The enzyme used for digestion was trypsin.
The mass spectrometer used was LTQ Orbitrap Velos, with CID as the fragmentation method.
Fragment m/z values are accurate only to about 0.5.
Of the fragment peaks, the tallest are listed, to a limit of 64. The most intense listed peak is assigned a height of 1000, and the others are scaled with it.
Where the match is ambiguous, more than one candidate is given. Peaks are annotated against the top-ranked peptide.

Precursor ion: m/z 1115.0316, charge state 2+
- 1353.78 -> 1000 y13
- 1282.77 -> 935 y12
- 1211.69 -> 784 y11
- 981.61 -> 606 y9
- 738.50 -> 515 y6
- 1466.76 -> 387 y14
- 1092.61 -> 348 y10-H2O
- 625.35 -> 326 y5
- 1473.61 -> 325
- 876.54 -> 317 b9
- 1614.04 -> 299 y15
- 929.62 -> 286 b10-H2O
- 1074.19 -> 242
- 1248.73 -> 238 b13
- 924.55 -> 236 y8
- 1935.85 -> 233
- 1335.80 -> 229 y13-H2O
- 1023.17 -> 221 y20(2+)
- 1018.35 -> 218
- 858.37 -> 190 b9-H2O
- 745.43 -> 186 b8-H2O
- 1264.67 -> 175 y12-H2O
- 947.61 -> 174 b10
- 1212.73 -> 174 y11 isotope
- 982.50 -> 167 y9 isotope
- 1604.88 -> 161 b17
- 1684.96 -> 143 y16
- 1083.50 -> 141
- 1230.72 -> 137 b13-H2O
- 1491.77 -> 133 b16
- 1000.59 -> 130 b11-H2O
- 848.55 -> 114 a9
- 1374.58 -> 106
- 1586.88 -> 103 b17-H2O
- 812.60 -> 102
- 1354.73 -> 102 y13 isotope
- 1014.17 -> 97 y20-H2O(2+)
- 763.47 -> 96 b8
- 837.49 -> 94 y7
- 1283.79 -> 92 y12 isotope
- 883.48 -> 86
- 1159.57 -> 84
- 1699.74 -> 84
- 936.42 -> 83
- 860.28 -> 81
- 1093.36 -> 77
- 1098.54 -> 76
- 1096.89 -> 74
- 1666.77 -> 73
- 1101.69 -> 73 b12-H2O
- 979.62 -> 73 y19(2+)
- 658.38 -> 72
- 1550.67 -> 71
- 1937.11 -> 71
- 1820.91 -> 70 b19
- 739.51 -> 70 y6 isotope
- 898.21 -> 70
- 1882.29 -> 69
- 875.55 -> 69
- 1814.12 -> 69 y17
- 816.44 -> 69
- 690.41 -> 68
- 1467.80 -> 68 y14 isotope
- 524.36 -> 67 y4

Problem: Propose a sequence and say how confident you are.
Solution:
- ALSGSEAM[Oxidation]IAATEGSVITDDFK: very strong